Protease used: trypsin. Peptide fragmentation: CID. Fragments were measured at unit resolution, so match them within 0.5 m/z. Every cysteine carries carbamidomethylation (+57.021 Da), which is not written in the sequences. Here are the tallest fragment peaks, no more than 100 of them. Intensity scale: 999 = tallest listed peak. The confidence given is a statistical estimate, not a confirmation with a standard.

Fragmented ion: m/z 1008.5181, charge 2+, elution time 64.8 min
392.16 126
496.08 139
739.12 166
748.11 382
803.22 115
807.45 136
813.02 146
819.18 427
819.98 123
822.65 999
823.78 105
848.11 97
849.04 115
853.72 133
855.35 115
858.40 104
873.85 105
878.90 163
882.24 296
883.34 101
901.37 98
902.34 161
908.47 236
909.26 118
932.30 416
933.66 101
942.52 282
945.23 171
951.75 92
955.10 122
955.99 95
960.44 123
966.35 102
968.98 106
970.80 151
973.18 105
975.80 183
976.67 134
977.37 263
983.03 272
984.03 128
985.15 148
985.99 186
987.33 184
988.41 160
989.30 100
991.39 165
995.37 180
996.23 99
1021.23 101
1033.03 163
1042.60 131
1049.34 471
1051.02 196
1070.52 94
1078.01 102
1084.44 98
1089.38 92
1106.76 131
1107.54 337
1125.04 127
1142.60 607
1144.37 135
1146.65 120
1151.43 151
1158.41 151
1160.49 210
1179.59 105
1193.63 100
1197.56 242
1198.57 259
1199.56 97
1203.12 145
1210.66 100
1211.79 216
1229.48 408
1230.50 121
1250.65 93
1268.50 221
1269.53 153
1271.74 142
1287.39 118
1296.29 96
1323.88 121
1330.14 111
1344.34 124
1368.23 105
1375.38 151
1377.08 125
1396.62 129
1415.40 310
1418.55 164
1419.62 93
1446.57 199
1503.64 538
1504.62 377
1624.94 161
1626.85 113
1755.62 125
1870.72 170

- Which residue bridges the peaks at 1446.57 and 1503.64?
  Delta = 57.07; match: glycine (G) (residue mass 57.02).

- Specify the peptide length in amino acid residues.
  It contains 19 residues.

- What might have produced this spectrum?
  VTALQGGCSPLLAQDIMNK (confidence 0.99)

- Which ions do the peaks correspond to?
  {"1142.60": "y10", "1503.64": "y14", "819.18": "y7", "932.30": "y8", "1229.48": "y11", "748.11": "y6", "1504.62": "y14 iso1", "1197.56": "b12", "908.47": "y17^2", "1268.50": "b13", "1446.57": "y13", "1269.53": "b13 iso1", "496.08": "b5-17", "1396.62": "b14", "392.16": "y3", "1755.62": "b17", "819.98": "y7 iso1", "1230.50": "y11 iso1", "1084.44": "b11"}

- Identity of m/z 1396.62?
  The identity of the m/z 1396.62 peak is b14: the first 14 residues (VTALQGGCSPLLAQ), charge 1+.

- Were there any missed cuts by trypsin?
  There are none.

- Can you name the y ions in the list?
  y3, y6, y7, y8, y10, y11, y13, y14 and y17.

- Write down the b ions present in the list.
  b11, b12, b13, b14 and b17.